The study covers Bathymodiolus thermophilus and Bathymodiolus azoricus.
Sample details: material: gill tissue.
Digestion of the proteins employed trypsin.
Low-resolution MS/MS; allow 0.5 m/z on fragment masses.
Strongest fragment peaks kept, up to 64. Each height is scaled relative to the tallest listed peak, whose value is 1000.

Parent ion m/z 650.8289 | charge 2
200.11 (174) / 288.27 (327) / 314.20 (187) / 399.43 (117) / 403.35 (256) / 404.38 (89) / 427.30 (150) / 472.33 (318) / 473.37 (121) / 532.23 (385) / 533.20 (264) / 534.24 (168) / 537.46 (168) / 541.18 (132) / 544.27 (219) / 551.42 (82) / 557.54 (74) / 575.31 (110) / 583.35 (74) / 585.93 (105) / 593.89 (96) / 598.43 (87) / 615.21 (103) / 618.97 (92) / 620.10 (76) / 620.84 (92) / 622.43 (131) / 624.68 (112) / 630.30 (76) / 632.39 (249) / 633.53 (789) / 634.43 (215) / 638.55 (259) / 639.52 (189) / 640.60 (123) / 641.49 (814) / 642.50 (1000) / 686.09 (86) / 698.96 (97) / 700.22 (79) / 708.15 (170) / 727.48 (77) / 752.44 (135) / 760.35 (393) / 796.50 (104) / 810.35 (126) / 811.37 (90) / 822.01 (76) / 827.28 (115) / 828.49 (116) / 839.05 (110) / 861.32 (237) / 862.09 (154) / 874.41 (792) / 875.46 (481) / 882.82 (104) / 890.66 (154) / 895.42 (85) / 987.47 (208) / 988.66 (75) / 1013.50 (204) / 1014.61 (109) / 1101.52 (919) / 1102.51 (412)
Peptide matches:
1. AQNLNDLEDLR | confident
Mods: none | Mass error: +1.0 ppm | Matched intensity: 46% | Cleavages seen: 7 of 10 | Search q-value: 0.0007 | Order not fixed by the main ion series: A1-Q2, D6-L7, L10-R11
Identified fragments:
* 1101.52 = y9
* 641.49 = prec-H2O^2
* 874.41 = y7
* 875.46 = y7+i
* 1102.51 = y9+i
* 760.35 = y6
* 532.23 = y4
* 288.27 = y2
* 403.35 = y3
* 987.47 = y8
* 1013.50 = b9
* 314.20 = b3
* 200.11 = b2
* 427.30 = b4
* 752.44 = b7-NH3
* 541.18 = b5
* 1014.61 = b9+i
* 404.38 = y3+i
* 551.42 = y9^2
* 988.66 = y8+i